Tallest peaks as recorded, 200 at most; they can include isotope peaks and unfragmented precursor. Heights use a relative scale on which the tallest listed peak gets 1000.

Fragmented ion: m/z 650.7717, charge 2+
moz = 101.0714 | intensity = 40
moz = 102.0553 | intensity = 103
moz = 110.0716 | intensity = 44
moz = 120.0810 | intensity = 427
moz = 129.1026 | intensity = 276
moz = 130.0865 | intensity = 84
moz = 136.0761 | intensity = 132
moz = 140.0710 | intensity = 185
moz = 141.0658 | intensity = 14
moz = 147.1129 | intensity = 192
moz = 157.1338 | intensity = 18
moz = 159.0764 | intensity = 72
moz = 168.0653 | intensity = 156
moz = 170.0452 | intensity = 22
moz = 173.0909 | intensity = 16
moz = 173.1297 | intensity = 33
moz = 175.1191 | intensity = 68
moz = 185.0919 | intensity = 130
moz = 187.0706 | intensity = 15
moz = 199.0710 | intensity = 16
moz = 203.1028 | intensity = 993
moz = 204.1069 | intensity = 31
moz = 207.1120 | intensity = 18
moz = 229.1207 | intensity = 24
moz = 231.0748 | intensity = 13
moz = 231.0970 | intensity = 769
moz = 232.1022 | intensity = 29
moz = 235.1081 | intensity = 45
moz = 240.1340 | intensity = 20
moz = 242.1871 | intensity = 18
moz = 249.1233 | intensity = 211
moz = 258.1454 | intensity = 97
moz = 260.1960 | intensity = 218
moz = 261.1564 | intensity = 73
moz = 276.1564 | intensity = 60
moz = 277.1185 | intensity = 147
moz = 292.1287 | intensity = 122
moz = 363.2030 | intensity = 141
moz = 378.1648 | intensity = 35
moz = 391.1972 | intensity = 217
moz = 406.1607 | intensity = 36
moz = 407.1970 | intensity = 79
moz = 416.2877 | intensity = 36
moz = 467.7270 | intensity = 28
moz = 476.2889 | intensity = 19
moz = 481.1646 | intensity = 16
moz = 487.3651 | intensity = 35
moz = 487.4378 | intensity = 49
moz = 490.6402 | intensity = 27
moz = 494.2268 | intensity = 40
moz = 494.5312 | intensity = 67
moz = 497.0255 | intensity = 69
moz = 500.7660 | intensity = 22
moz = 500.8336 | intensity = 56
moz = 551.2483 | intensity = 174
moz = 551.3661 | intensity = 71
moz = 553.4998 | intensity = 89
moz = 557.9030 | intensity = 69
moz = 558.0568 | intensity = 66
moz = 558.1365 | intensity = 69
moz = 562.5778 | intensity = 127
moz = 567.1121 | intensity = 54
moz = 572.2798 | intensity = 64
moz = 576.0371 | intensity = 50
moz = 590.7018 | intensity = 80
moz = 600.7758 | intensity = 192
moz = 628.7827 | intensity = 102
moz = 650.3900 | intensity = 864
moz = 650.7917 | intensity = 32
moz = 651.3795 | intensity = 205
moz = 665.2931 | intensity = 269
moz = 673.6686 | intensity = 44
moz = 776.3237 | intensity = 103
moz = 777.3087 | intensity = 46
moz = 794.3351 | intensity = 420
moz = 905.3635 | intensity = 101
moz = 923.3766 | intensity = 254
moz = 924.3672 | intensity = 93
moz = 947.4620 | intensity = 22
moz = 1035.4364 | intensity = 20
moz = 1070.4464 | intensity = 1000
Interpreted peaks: 147.1129 [y1 +K]; 276.1564 [y2 +E]; 407.1970 [y3 +M]; 494.2268 [y4 +S]; 551.2483 [y5 +G]; 665.2931 [y6 +N]; 794.3351 [y7 +E]; 923.3766 [y8 +E]; 1070.4464 [y9 +F]; 231.0970 [b2 +TE]; 378.1648 [b3 +F]; 129.1026 [y1-H2O]; 130.0865 [y1-NH3]; 258.1454 [y2-H2O]; 776.3237 [y7-H2O]; 777.3087 [y7-NH3]; 905.3635 [y8-H2O]; 203.1028 [a2]; 249.1233 [internal EF-CO]; 277.1185 [internal EF]; 406.1607 [internal EFE]; 102.0553 [immonium E]; 120.0810 [immonium F]; 204.1069 [a2 13C]; 232.1022 [b2 13C]
Match: TEFEENGSMEK
P(correct): 0.99
Molecular formula: C53H81N13O23S
Calculated mass: 1299.5289 Da
Error: -0.0 ppm
Share of listed intensity explained: 56%
Organism: Trypanosoma brucei
Order not fixed by the main ion series: T1-E2

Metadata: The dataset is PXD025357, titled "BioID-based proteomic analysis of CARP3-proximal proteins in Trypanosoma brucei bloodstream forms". Source organism: Trypanosoma brucei. Recorded for this sample: material: cells; time: bloodstream form. The peptides result from digestion with trypsin. Mass spectrometer: Q Exactive. Processing: isotope clusters collapsed and converted to charge 1; other peaks left as measured.